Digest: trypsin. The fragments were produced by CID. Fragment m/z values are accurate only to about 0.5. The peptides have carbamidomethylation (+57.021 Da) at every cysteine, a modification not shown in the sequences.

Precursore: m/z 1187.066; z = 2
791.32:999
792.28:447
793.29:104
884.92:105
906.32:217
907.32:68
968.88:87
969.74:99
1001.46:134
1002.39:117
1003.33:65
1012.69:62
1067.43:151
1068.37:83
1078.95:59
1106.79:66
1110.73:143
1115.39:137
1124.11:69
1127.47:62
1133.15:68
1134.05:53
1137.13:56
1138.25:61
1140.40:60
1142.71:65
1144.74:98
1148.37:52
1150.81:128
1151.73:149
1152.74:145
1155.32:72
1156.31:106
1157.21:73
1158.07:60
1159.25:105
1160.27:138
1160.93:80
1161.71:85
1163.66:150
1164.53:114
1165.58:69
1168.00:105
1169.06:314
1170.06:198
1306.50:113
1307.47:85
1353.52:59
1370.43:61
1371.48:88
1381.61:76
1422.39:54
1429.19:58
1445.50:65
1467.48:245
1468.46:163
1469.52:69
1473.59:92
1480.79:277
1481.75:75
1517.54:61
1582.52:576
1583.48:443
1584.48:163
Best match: YRVENLYEGPMDDPYATAIR
Estimated confidence: fairly high
Theoretical neutral mass: 2372.1107 Da
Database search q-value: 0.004
Neutral mass: 2372.117 Da
Residues whose order the peaks leave open: Y1-E8, G9-D12, P14-R20
Peaks accounted for:
y7	791.32
y7 M+1	792.28
y8	906.32
y8 M+1	907.32
b8	1067.43
b8 M+1	1068.37
y12	1306.50
y12 M+1	1307.47
b12	1467.48
b12 M+1	1468.46
b13	1582.52
b13 M+1	1583.48